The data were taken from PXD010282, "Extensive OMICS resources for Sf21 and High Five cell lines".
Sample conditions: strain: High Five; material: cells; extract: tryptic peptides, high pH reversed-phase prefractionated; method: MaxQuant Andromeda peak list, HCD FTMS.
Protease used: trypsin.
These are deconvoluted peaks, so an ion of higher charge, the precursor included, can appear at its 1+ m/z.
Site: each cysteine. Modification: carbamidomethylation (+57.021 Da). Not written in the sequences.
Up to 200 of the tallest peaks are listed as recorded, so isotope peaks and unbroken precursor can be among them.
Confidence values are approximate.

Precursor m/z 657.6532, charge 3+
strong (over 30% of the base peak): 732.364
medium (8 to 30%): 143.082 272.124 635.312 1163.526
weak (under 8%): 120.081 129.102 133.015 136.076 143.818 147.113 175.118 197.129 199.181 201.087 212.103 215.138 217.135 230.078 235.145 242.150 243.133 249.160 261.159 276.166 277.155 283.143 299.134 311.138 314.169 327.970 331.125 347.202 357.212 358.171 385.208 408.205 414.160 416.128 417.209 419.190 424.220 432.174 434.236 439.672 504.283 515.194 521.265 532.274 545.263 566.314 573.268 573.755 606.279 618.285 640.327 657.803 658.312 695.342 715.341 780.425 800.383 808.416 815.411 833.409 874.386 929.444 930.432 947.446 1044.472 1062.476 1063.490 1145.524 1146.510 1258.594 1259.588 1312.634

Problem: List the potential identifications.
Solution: AAELFYLTDNTPNSSATR
Certainty: 0.99

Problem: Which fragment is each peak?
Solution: imm(F) 120.08, imm(Y) 136.08, b2 143.08, y1 175.12, internal LT-H2O 197.13, internal AE 201.09, internal PN 212.10, internal LT 215.14, internal DN 230.08, internal EL 243.13, internal YL-CO 249.16, internal LF 261.16, b3 272.12, y2 276.17, internal YL 277.16, internal FY-CO 283.14, internal PNS 299.13, internal FY 311.14, internal AEL 314.17, internal TDN 331.13, y3 347.20, a4 357.21, y7-NH3++ 358.17, b4 385.21, y8-H2O++ 408.21, y8++ 417.21, internal LFY 424.22, internal TDNT 432.17, y4 434.24, a5 504.28, y5 521.27, b5 532.27, y11-H2O++ 573.27, y11-NH3++ 573.76, y6-NH3 618.29, y6 635.31, b6 695.34, y7-NH3 715.34, y7 732.36, a7 780.43, b7 808.42, y8-H2O 815.41, y8 833.41, y9-H2O 929.44, y9-NH3 930.43, y9 947.45, y10-H2O 1044.47, y10 1062.48, y11-H2O 1145.52, y11-NH3 1146.51, y11 1163.53, y12-H2O 1258.59, y12-H2O isotope 1259.59

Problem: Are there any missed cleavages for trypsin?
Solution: None.